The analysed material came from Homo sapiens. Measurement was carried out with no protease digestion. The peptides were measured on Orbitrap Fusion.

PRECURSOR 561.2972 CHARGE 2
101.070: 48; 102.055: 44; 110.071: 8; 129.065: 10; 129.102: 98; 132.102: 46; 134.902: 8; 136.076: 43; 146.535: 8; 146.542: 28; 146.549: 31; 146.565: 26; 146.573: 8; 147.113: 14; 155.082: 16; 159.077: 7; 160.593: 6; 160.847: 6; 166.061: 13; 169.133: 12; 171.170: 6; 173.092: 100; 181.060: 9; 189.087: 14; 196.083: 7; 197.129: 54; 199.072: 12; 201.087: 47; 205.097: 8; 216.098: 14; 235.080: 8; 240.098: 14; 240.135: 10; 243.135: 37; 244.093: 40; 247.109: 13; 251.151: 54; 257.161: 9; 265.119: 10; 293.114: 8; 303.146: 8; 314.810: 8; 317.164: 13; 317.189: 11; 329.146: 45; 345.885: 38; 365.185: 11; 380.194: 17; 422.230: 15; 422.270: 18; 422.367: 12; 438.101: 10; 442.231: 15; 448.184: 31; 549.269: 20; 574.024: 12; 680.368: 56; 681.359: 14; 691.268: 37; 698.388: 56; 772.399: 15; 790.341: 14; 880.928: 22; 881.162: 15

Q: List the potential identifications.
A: AEQLKQYEI
Confidence: 0.95

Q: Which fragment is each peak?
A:
m/z 132.102: y1
m/z 680.368: y5
m/z 201.087: b2
m/z 329.146: b3
m/z 442.231: b4
m/z 698.388: b6
m/z 243.135: y2-H2O
m/z 681.359: b6-NH3
m/z 422.230: b7-H2O++
m/z 173.092: a2
m/z 549.269: int(KQYE)
m/z 101.070: immonium Q
m/z 102.055: immonium E
m/z 136.076: immonium Y

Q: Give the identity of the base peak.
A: Ion a2 is the peak at m/z 173.092: the first 2 residues (AE), charge 1+, minus CO.

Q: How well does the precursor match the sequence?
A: Against the calculated m/z of 561.2955, the error is +3.0 ppm.